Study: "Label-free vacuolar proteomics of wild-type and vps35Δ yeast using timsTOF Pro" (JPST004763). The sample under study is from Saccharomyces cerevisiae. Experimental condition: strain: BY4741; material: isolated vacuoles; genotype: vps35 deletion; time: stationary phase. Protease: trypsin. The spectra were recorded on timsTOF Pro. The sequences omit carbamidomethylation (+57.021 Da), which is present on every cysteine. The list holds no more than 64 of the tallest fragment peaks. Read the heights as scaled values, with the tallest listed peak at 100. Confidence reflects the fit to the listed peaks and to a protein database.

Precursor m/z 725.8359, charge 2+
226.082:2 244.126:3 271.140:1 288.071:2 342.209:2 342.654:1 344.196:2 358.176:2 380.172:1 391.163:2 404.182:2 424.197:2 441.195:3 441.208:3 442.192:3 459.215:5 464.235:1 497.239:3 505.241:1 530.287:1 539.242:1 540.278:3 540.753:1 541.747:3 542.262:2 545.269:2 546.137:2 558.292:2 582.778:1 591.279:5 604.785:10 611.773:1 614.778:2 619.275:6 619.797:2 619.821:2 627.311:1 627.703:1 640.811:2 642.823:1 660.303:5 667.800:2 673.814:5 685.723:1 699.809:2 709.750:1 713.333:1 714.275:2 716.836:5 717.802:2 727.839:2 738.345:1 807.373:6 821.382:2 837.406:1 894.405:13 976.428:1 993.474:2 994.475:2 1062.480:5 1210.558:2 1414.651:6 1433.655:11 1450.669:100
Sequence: NQHSFVFNESNK
Estimated probability: 90%
Modifications: none
Precursor error: -4.4 ppm
Share of listed intensity explained: 52%
Bond coverage: 5 of 11
Protein's organism: Saccharomyces cerevisiae
Residues the ladder does not order: N1-Q2, S4-F5, N8-K12
Fragment assignments: 226.082 b(2)-NH3, 244.126 y(2)-NH3, 380.172 b(3), 459.215 y(4)-H2O, 591.279 y(5), 604.785 y(10)^2, 660.303 y(11)-NH3^2, 713.333 b(6), 716.836 precursor-H2O^2, 738.345 y(6), 837.406 y(7), 1450.669 precursor
Likely also present: GNVTSVSFQQDNR (2+), giving 271.140 b(3), 558.292 b(6), 807.373 y(6), 894.405 y(7), 993.474 y(8)